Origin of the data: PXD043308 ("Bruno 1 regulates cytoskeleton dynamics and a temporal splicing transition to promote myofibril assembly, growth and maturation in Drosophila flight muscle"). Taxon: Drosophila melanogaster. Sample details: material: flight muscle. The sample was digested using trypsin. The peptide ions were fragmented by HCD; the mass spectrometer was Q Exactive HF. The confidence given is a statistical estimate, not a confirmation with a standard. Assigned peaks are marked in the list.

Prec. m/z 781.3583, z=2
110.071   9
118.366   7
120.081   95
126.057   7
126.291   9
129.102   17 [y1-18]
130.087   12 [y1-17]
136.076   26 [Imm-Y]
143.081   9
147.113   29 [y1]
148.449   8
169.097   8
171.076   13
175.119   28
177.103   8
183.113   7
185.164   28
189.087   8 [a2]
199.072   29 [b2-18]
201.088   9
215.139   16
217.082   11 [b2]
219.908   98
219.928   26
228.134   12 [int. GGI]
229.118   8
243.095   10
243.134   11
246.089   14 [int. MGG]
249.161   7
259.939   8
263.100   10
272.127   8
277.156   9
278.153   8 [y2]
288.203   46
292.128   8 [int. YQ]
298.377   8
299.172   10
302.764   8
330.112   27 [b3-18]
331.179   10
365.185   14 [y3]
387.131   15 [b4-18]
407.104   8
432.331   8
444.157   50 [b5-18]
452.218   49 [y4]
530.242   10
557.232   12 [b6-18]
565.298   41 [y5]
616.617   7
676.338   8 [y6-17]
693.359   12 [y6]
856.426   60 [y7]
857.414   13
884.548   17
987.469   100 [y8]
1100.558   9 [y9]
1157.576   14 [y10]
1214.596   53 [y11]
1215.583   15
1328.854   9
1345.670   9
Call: ESMGGIMYQLSSMK - 99%
Mods: none
Molecular formula: C65H108N16O22S3
Calculated monoisotopic mass: 1560.6986 Da
Intensity explained: 50%
From protein: V-type proton ATPase catalytic subunit A isoform 1 (Vha68-1, P48602)
Position in protein: 569-582
Order not fixed by the main ion series: E1-S2